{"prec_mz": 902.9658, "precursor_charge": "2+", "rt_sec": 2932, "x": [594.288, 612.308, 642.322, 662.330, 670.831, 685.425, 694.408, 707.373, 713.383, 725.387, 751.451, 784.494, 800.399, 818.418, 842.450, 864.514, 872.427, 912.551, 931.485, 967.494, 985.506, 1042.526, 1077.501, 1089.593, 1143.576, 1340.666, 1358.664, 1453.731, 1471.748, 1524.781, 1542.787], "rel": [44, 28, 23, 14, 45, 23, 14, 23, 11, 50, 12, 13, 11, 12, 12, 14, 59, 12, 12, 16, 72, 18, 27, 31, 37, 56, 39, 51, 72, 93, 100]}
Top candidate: DPNATIIM[Oxidation]LGTGTGIAPF 0.98
Modified residues: oxidation on M8
Explained intensity: 73%
Bonds covered: 9 of 17
Measured neutral mass: 1803.917 Da
Stretches of unproven order: D1-I6, G12-G14, P17-F18
Annotation:
b6: 612.31
b7: 725.39
b8: 872.43
b9: 985.51
b10: 1042.53
b11: 1143.58
b14: 1358.66
b15: 1471.75
b16: 1542.79
b6-H2O: 594.29
b7-H2O: 707.37
b9-H2O: 967.49
b14-H2O: 1340.67
b15-H2O: 1453.73
b16-H2O: 1524.78

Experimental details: organism=Arabidopsis thaliana. Sample details: strain: Col-0; time: 2.5 weeks growth; medium: soil, 16 hour photoperiod. Digestion protease: trypsin. Instrument | Q Exactive.